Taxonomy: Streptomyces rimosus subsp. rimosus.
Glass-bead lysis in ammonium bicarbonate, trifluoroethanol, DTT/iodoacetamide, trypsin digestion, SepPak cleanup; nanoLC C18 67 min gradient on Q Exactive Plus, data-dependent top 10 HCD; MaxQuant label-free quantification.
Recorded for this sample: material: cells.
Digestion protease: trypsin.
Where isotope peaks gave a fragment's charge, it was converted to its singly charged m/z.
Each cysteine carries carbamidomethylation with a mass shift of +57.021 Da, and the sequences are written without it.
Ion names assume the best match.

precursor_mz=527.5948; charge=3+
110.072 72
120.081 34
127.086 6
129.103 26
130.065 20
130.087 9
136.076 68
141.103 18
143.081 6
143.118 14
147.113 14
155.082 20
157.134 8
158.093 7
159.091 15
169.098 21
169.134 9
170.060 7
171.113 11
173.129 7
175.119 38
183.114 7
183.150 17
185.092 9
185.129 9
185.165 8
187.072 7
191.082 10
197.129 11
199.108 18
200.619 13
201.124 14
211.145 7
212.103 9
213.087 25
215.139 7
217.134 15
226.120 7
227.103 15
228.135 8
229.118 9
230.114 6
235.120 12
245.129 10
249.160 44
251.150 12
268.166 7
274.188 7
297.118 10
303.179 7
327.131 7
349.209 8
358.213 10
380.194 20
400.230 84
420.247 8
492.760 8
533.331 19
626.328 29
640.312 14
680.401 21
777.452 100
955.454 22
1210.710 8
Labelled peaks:
mz,ion
175.119,y1 +R
303.179,y3 +AG
400.230,y4 +P
200.619,y4 2+
626.328,y6 +PE
169.098,b2 +AP
640.312,b6
955.454,b9 +LSD
158.093,y1-NH3
141.103,a2
226.120,internal-PAG
268.166,internal-PIG
159.091,imm. W
Peptide: APIGWDLSDPEPAGR
Confidence: 0.90
Chemical formula: C70H105N19O23 | Calculated monoisotopic mass: 1579.7631 Da | Explained intensity: 25% | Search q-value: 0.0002 | Source protein: Enoyl-[acyl-carrier-protein] reductase [NADH] (inhA4, A0ABY3ZBD7) | Precursor neutral mass: 1579.763 Da | Order not fixed by the main ion series: A1-P2, I3-D6, L7-D9, P10-E11, A13-G14